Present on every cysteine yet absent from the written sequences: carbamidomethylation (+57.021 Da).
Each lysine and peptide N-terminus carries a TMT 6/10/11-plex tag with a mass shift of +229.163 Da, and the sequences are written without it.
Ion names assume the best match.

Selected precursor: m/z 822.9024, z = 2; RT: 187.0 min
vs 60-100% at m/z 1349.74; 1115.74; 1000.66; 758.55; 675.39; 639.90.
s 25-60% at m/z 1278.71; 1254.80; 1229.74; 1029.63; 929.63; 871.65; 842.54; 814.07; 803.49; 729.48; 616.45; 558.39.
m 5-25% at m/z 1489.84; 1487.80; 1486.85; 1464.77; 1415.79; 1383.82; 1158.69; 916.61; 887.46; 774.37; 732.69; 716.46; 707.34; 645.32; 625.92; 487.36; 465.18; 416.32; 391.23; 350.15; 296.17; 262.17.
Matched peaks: 296.17 is y2, 645.32 is y5, 774.37 is y6, 887.46 is y7, 558.39 is b3, 758.55 is b5, 871.65 is b6, 1115.74 is b8, 1278.71 is b9, 1349.74 is b10, 350.15 is y3-NH3, 1000.66 is b7 or y8, 814.07 is precursor-H2O^2+
Possible sequences:
#1 NVDSILEDYANY | 99%
Mass error: +1.3 ppm; Backbone bonds with an ion: 7 of 11; Order not fixed by the main ion series: N1-D3, S4-I5, N11-Y12

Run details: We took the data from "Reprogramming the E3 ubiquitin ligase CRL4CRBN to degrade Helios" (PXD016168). The sample originates from Homo sapiens. Proteins were digested with trypsin. Run on Orbitrap Fusion Lumos, fragmented with CID. Fragment m/z values are accurate only to about 0.5.